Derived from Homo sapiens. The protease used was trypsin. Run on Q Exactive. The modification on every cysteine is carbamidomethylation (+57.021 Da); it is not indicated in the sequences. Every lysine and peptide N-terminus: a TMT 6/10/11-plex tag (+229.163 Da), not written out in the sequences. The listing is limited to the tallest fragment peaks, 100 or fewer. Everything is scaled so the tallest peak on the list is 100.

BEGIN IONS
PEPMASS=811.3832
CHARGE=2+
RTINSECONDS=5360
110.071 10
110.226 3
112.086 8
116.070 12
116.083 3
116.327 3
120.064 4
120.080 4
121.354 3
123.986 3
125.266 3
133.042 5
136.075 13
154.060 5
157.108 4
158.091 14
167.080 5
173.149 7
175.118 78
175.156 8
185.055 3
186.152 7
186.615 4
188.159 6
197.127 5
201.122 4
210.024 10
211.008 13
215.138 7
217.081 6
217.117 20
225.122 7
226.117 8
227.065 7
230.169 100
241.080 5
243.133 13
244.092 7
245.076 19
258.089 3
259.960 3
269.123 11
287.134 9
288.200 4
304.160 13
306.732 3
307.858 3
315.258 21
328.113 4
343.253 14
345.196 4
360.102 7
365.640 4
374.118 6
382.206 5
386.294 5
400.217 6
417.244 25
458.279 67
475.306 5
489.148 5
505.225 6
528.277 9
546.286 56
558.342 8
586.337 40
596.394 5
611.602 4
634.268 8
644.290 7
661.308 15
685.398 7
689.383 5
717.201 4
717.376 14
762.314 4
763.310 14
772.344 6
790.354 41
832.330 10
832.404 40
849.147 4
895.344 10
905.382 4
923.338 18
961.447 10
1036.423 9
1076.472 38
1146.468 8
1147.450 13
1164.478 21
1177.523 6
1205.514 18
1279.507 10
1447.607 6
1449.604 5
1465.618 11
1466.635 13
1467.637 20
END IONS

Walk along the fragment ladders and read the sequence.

For precursor m/z 811.3832 and charge 2+: neutral mass 1620.752 Da.

y series from the C-terminal end, starting value H2O + H+ (19.018):
y1 175.118: +156.100 = R
y2 304.160: +129.042 = E
y3 417.244: +113.084 = L/I
y4 546.286: +129.042 = E
y5 661.308: +115.022 = D
y6 790.354: +129.046 = E
y7 905.382: +115.028 = D
y8 1036.423: +131.041 = M
y9 1164.478: +128.055 = Q
y10 1279.507: +115.029 = D
Subtract the last y ion from the whole peptide (MH+): 342.25 = L/I with the terminal +229.16

b ions in order from the N-terminus, measured from a proton (1.007):
b1 343.253: +342.246 = L/I with the terminal +229.16
b2 458.279: +115.026 = D
b3 586.337: +128.058 = Q
b4 717.376: +131.039 = M
b5 832.404: +115.028 = D
b6 961.447: +129.043 = E
b7 1076.472: +115.025 = D
b8 1205.514: +129.042 = E
From the last b ion to the whole peptide (MH+ - H2O): 398.23 = a gap (residues unknown)

The match is LDQMDEDELER (calculated mass 1620.750 Da). The ladders do not distinguish L from I.

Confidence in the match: confident
Annotation:
| m/z | ion |
|---|---|
| 112.086 | imm(R-NH3) |
| 157.108 | y1-H2O |
| 158.091 | y1-NH3 |
| 175.118 | y1 |
| 215.138 | int(EL-CO) |
| 217.081 | int(DE-CO) |
| 225.122 | int(EL-H2O) |
| 227.065 | int(DE-H2O) |
| 230.169 | cleaved tag |
| 243.133 | int(EL) |
| 244.092 | int(DQ) |
| 245.076 | int(DE) |
| 287.134 | y2-NH3 |
| 304.160 | y2 |
| 315.258 | a1 |
| 343.253 | b1 |
| 360.102 | int(DED) |
| 374.118 | int(EDE) |
| 400.217 | y3-NH3 |
| 417.244 | y3 |
| 458.279 | b2 |
| 489.148 | int(DEDE) |
| 528.277 | y4-H2O |
| 546.286 | y4 |
| 558.342 | a3 |
| 586.337 | b3 |
| 644.290 | y5-NH3 |
| 661.308 | y5 |
| 689.383 | a4 |
| 717.376 | b4 |
| 772.344 | y6-H2O |
| 790.354 | y6 |
| 832.404 | b5 |
| 905.382 | y7 |
| 961.447 | b6 |
| 1036.423 | y8 |
| 1076.472 | b7 |
| 1146.468 | y9-H2O |
| 1147.450 | y9-NH3 |
| 1164.478 | y9 |
| 1177.523 | a8 |
| 1205.514 | b8 |
| 1279.507 | y10 |